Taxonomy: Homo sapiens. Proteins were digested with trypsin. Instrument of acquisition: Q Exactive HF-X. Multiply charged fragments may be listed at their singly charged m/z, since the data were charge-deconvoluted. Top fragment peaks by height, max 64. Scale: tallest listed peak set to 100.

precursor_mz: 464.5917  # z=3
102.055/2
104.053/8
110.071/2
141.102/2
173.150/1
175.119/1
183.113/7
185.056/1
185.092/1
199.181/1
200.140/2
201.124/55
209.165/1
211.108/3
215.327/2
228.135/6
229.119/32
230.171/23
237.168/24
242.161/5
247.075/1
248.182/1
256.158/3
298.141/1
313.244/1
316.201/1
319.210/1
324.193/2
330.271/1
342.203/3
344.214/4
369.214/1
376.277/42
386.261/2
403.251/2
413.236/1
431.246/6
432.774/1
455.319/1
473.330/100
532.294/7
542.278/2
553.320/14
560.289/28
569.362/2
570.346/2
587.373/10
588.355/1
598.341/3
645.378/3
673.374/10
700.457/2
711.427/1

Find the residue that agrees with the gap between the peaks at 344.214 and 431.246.
Gap: 87.032 | Match: serine (S) | Residue mass: 87.032

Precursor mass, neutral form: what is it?
In daltons, 1390.753, from (m/z − 1.00728) × 3.

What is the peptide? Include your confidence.
1. [TMT6plex]-NSELMDPK[TMT6plex] 0.99

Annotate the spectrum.
imm. E	102.055
imm. M	104.053
tag ion	230.171
y2^2	237.168
int(MD)	247.075
b1	344.214
y1	376.277
a2	403.251
b2-H2O	413.236
b2	431.246
y2-H2O	455.319
y2	473.330
a3	532.294
b3-H2O	542.278
b3	560.289
y3-H2O	570.346
y3	588.355
a4	645.378
b4	673.374

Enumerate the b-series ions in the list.
b1, b2, b3 and b4.

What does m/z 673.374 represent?
m/z 673.374 corresponds to b4, i.e. the first 4 residues (NSEL), charge 1+.

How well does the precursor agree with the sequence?
Theoretical m/z 464.5917; mass error +0.1 ppm.